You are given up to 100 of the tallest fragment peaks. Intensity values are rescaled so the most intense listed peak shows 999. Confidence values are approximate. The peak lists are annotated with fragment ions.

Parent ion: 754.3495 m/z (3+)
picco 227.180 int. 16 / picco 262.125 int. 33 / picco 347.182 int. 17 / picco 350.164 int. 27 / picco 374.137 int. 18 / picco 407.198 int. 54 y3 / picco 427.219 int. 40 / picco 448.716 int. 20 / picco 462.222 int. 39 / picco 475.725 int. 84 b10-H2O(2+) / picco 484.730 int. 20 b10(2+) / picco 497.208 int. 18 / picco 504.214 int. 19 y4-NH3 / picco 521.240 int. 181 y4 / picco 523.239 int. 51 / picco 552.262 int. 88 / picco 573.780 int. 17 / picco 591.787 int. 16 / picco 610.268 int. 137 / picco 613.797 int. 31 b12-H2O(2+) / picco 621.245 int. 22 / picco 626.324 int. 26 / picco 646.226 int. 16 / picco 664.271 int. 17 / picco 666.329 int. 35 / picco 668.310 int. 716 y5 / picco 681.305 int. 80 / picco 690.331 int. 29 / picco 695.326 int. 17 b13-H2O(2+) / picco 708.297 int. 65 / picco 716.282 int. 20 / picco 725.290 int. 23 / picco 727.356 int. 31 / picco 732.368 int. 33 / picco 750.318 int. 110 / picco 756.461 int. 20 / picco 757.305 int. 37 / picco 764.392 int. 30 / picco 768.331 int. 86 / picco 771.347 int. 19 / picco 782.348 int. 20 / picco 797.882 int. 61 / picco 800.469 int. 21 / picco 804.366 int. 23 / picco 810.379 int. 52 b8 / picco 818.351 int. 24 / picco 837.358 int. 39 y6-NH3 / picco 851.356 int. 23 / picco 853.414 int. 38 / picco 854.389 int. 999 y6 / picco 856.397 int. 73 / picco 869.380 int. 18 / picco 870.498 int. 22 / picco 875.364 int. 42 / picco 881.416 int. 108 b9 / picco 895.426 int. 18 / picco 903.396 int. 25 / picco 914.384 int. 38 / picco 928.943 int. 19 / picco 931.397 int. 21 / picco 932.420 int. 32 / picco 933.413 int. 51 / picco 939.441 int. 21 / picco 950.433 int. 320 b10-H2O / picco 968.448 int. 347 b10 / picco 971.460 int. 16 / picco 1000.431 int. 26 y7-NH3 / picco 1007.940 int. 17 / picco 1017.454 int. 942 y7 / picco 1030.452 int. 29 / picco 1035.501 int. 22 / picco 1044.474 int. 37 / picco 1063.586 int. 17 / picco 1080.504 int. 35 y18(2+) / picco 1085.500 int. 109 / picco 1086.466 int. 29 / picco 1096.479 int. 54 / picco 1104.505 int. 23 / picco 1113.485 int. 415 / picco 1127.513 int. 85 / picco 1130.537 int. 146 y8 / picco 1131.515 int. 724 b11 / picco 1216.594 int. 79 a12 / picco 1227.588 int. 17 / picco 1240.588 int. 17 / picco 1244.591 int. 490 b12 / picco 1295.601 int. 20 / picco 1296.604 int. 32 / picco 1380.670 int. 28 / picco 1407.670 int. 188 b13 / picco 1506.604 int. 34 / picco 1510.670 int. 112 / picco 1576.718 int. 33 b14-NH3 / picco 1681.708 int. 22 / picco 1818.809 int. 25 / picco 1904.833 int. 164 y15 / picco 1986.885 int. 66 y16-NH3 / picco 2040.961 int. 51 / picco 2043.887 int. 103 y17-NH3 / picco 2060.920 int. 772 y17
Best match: TVGVSHNDASYLYWFNMEK [near certain, 99%]
Formula: C103H145N25O31S | Matched intensity: 69% | Cleavages seen: 12 of 18 | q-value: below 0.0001 | From protein: Cytochrome c oxidase subunit 5B (AM587_10000593, W2K8H5) | Precursor neutral mass: 2260.027 Da | Order taken from the database: G3-V4, S5-D8, M17-K19

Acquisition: The sample originates from Phytophthora nicotianae. Experimental condition: material: zoospore flagella membrane fraction; time: zoospore stage; medium: V8 liquid medium, then 2% water agar for 7 days, zoospores released in water; extract: membrane-enriched (Mem-PER), SDS-PAGE gel band in-gel tryptic digest. Protease for the digest: trypsin. Instrument = timsTOF Pro.